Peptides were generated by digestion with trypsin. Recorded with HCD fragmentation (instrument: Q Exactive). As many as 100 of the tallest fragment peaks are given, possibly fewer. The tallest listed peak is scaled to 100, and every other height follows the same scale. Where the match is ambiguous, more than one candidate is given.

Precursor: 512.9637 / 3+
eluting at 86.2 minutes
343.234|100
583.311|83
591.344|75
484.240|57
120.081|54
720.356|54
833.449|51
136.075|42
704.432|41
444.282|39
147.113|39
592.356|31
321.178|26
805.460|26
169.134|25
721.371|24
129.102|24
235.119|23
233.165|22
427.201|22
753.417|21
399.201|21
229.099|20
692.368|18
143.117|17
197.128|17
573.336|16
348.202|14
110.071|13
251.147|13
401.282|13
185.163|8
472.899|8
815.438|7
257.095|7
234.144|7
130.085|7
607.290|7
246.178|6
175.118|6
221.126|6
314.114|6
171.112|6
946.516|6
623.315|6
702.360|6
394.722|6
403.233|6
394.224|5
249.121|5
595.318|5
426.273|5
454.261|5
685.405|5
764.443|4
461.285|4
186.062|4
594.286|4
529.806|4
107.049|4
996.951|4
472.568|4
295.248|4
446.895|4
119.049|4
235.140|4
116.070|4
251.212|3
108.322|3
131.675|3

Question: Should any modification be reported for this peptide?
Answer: No, none.

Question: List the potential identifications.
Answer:
1. LPHLSDGLIFTPVK (99%)

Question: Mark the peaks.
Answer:
110.071 → immonium H
120.081 → immonium F
129.102 → y1-H2O
130.085 → y1-NH3
143.117 → internal GL-CO
147.113 → y1
169.134 → internal PV-CO
171.112 → internal GL
197.128 → internal PV
221.126 → internal FT-CO
235.119 → internal PH
246.178 → y2
249.121 → internal FT
251.147 → internal HL
343.234 → y3
348.202 → b3
426.273 → y4-H2O
444.282 → y4
461.285 → b4
573.336 → y5-H2O
591.344 → y5
692.368 → a7
702.360 → b7-H2O
704.432 → y6
720.356 → b7
815.438 → b8-H2O
833.449 → b8

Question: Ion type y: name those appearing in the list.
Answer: y1, y2, y3, y4, y5 and y6.

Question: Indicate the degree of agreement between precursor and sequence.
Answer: The calculated value is m/z 512.9643, and the resulting error is -1.2 ppm.

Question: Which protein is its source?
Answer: mRNA-capping enzyme subunit alpha (CEG1, Q01159), residues 220 to 233.